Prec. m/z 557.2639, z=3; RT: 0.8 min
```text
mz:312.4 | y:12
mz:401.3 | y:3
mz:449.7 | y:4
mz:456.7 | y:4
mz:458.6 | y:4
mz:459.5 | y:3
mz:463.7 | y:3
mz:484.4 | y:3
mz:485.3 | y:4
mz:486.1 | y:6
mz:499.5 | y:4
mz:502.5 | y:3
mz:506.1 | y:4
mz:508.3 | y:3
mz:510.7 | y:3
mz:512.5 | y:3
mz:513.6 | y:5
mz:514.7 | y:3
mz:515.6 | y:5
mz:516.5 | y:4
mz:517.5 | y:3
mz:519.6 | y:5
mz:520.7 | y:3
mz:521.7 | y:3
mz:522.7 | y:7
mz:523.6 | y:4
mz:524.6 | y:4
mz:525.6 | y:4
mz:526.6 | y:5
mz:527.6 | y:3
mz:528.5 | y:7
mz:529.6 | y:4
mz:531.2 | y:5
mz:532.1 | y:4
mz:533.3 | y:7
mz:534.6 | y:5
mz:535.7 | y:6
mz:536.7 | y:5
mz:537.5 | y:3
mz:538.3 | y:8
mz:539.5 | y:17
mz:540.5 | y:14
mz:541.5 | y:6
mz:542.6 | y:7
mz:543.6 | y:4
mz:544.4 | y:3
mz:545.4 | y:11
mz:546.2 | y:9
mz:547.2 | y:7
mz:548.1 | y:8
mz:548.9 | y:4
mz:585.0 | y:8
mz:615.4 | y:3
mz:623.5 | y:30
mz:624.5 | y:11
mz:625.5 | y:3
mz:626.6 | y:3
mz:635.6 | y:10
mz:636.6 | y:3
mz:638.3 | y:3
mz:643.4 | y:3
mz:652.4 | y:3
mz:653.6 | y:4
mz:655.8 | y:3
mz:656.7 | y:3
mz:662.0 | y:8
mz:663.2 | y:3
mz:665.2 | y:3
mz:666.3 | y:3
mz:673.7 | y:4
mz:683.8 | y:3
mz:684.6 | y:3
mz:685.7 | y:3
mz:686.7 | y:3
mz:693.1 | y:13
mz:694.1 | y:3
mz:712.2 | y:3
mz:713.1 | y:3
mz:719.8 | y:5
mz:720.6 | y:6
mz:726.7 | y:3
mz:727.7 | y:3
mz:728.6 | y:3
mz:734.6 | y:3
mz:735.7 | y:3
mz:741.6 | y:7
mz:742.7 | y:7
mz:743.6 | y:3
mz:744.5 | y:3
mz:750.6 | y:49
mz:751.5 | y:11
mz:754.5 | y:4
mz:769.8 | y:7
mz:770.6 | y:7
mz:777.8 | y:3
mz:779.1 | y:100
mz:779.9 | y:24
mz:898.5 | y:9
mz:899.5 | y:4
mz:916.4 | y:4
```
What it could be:
* IGDDTLEATMPVDHR (0.99)
Calculated monoisotopic mass: 1668.7777 Da
Mass error: -4.7 ppm
Share of listed intensity explained: 37%
Bond coverage: 7 of 14
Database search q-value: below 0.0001
Neutral mass: 1668.770 Da
Stretches of unproven order: L6-T9, P11-R15
Marked peaks: y2 or y5++ 312.4, y10++ 585.0, y5 623.5, y5 M+1 624.5, y11++ 635.6, y12++ 693.1, y13++ 750.6, y14++ 779.1, b9-H2O 898.5, b9-H2O M+1 899.5, b9 916.4

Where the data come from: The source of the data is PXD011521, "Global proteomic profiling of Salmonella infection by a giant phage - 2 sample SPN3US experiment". The study profiles the proteome of Salmonella enterica serovar Typhimurium cells infected with the giant phage SPN3US. It compares them with an uninfected culture at 20 minutes post infection. Each sample's gel lane was cut into six slices that were analysed separately. Peptides were generated by digestion with trypsin. MS instrument: LTQ Orbitrap Velos. Fragment masses are of low resolution, good to about 0.5 m/z.